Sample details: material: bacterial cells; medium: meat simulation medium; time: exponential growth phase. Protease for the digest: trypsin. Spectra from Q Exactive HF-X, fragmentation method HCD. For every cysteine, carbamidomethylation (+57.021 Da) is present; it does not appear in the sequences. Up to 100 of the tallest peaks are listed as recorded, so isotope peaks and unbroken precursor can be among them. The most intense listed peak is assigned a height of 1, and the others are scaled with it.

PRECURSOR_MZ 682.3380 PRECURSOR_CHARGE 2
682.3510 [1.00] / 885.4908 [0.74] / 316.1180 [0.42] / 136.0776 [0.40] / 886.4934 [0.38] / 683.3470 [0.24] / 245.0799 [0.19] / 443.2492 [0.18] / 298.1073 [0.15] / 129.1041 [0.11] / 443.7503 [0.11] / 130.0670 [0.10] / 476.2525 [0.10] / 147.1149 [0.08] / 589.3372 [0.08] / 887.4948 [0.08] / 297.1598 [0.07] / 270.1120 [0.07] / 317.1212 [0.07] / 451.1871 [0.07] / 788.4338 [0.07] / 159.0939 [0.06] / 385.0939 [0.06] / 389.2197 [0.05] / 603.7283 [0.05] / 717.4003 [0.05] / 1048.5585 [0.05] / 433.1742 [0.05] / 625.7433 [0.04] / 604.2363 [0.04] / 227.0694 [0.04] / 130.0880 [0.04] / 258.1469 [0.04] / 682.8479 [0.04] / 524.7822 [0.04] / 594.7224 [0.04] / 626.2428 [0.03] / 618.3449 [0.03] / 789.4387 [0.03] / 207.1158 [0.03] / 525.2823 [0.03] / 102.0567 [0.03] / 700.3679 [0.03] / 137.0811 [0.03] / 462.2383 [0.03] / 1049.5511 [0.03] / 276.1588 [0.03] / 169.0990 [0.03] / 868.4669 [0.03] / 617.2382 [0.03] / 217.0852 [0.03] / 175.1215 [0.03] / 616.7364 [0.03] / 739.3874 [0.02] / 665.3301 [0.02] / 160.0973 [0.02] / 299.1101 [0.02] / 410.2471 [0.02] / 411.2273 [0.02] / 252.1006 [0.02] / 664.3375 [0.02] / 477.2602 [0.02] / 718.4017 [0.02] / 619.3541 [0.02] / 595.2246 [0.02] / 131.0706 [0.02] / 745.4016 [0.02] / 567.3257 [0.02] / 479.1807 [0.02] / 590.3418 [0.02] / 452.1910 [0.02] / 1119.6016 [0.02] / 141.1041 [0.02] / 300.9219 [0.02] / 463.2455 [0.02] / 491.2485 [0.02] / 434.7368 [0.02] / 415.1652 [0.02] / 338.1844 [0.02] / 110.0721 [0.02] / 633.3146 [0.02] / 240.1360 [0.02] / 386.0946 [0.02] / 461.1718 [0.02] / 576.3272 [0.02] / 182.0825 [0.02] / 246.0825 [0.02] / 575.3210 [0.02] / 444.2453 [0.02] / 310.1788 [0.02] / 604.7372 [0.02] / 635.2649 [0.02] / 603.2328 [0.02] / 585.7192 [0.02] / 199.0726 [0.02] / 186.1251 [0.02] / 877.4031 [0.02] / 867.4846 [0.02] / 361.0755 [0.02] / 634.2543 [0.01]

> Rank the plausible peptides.
#1 EDAYPAQLSGGQK | 99%

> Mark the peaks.
147.11 → y1
389.22 → y4
476.25 → y5
589.34 → y6
717.40 → y7
788.43 → y8
885.49 → y9
443.25 → y9++
1048.56 → y10
524.78 → y10++
1119.60 → y11
245.08 → b2
316.12 → b3
479.18 → b4
129.10 → y1-H2O
130.09 → y1-NH3
258.15 → y2-NH3
700.37 → y7-NH3
867.48 → y9-H2O
868.47 → y9-NH3
434.74 → y9-NH3++
227.07 → b2-H2O
298.11 → b3-H2O
461.17 → b4-H2O
102.06 → a1
217.09 → a2
451.19 → a4
141.10 → int(PA-CO)
169.10 → int(PA)
297.16 → int(PAQ)
410.25 → int(PAQL)
136.08 → imm Y
137.08 → imm Y M+1
246.08 → b2 M+1
299.11 → b3-H2O M+1
317.12 → b3 M+1
443.75 → y9++ M+1
452.19 → a4 M+1
477.26 → y5 M+1
525.28 → y10++ M+1
590.34 → y6 M+1
718.40 → y7 M+1
789.44 → y8 M+1
886.49 → y9 M+1
887.49 → y9 M+2

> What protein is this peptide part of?
Methionine ABC transporter ATP-binding protein (RAK27_00455, A0AAW9K012, Carnobacterium maltaromaticum), residues 134 to 146.

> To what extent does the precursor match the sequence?
The error is +14.6 ppm relative to the theoretical m/z of 682.3281.

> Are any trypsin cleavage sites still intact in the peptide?
Zero.

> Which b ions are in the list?
b2, b3 and b4.